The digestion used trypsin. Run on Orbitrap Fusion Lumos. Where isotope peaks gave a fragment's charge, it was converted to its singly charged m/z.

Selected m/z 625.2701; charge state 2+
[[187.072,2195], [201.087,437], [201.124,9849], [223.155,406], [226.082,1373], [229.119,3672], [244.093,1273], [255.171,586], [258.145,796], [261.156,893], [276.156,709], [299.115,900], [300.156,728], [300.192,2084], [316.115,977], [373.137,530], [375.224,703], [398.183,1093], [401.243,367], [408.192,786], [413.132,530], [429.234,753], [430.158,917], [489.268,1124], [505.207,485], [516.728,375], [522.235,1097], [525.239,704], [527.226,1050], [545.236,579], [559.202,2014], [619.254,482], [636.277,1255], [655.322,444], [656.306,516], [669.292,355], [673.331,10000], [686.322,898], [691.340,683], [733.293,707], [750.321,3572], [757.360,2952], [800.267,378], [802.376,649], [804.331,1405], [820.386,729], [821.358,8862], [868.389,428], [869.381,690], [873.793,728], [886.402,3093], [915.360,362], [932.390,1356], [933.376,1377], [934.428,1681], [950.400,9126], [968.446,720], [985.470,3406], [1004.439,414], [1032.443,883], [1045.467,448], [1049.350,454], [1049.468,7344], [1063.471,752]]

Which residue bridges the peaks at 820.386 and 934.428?
That is a gap of 114.042, so it matches asparagine (N) (residue mass 114.043).

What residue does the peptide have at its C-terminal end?
Lysine (K)

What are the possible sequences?
DAENEW[+15.9949]NVEK (0.90)

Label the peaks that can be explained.
- b2, 187.072
- y2-H2O, 258.145
- y2, 276.156
- b3, 316.115
- int(ENE), 373.137
- y3, 375.224
- b4-NH3, 413.132
- b4, 430.158
- y4, 489.268
- int(EW[+15.9949]NV), 545.236
- b5, 559.202
- y5-H2O, 673.331
- y5, 691.340
- y6-H2O, 802.376
- y6, 820.386
- y7, 934.428
- y8-H2O, 1045.467
- y8, 1063.471

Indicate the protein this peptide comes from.
DNA-directed RNA polymerases I and III subunit RPAC1 (RPC40, P07703), residues 26 to 35.

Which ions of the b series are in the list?
b2, b3, b4 and b5.